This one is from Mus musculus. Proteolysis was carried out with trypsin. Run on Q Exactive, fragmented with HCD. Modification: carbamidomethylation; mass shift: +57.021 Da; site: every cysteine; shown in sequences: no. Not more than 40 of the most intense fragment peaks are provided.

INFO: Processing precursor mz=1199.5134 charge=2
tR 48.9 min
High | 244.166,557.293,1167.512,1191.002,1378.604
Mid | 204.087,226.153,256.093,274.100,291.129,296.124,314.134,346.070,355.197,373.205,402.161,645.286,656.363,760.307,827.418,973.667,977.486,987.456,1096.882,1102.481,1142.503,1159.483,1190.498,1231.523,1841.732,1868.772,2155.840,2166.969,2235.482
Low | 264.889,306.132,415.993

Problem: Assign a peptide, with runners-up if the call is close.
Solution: DSAQKDDM(+15.99)IFEDCGNVPSEPK
Confidence: 99%

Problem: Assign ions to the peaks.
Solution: 226.153 [y2-H2O], 244.166 [y2], 256.093 [b3-H2O], 274.100 [b3], 296.124 [int. PSE-H2O], 314.134 [int. PSE], 355.197 [y3-H2O], 373.205 [y3], 402.161 [b4], 557.293 [y5], 645.286 [b6], 656.363 [y6], 760.307 [b7], 827.418 [y8], 987.456 [y9], 1102.481 [y10], 1167.512 [b10], 1190.498 [parent-H2O^2+], 1191.002 [parent-NH3^2+], 1231.523 [y11], 1378.604 [y12], 1841.732 [b16], 1868.772 [y16]

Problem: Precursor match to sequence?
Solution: The expected m/z is 1199.5123, making the error +0.9 ppm.

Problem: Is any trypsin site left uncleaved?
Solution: Cleavage was missed after K5, for a total of 1.

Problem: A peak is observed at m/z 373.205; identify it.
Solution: mz=373.205; ion=y3; description=the last 3 residues (EPK), charge 1+

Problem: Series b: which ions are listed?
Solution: b3, b4, b6, b7, b10 and b16.